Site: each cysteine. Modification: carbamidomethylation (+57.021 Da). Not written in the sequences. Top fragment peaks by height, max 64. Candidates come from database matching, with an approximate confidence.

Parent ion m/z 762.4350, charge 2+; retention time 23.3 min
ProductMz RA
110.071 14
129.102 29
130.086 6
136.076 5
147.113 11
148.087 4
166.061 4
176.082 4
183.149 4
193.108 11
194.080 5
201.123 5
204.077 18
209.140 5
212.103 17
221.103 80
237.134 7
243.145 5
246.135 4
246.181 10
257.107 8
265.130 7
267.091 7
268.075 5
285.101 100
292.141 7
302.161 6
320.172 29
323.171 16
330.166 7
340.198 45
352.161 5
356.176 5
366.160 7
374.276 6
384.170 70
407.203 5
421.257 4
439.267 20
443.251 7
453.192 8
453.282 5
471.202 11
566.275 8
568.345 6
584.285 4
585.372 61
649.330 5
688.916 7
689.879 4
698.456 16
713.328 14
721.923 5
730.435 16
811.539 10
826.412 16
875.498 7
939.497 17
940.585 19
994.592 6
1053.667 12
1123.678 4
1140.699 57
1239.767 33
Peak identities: 285.101 [b2], 221.103 [b2-CH4SO], 384.170 [b3], 585.372 [y5], 1140.699 [y10], 340.198 [internal PNK], 1239.767 [y11], 320.172 [b3-CH4SO], 129.102 [y1-H2O], 439.267 [internal PNKV], 940.585 [y8], 212.103 [internal PN], 939.497 [b8], 826.412 [b7], 730.435 [p-CH4SO^2], 698.456 [y6], 110.071 [Imm-H], 713.328 [b6], 1053.667 [y9], 471.202 [b4], 147.113 [y1], 811.539 [y7], 246.181 [y2], 257.107 [a2], 566.275 [b5-H2O], 453.192 [b4-H2O], 330.166 [internal SIE], 267.091 [b2-H2O], 875.498 [b8-CH4SO], 443.251 [internal SIEI], 688.916 [y12^2], 237.134 [internal HV], 366.160 [b3-H2O], 568.345 [y5-NH3], 130.086 [y1-NH3], 374.276 [y3], 453.282 [internal LPNK], 209.140 [internal HV-CO], 649.330 [b6-CH4SO], 243.145 [internal NK], 201.123 [internal SI], 356.176 [a3], 407.203 [b4-CH4SO], 584.285 [b5], 1123.678 [y10-NH3]
First choice: M[Oxidation]HVSIEILPNKVK
Est. probability: 99%
Chemical formula: C68H118N18O19S
Calculated mass: 1522.8541 Da
Precursor error: +0.9 ppm
Matched intensity: 87%
Bond coverage: 11 of 12
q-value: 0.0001
Source protein: 3-phosphoshikimate 1-carboxyvinyltransferase (aroA, A3DGD9)
Taxon: Acetivibrio thermocellus
Precursor neutral mass: 1522.855 Da
Residues whose order the peaks leave open: P9-N10

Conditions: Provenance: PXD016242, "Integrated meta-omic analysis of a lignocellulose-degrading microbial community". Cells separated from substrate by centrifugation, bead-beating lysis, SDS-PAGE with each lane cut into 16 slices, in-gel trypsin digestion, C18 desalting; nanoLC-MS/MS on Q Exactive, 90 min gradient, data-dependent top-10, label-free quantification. Sample details: organism: SEM1b microbial consortium (Ruminiclostridium thermocellum, Coprothermobacter proteolyticus, Methanothermobacter thermautotrophicus and others); material: cells from culture; medium: spruce cellulose medium; time: 23 h. The protease here was trypsin. MS/MS on Q Exactive, fragmentation by HCD.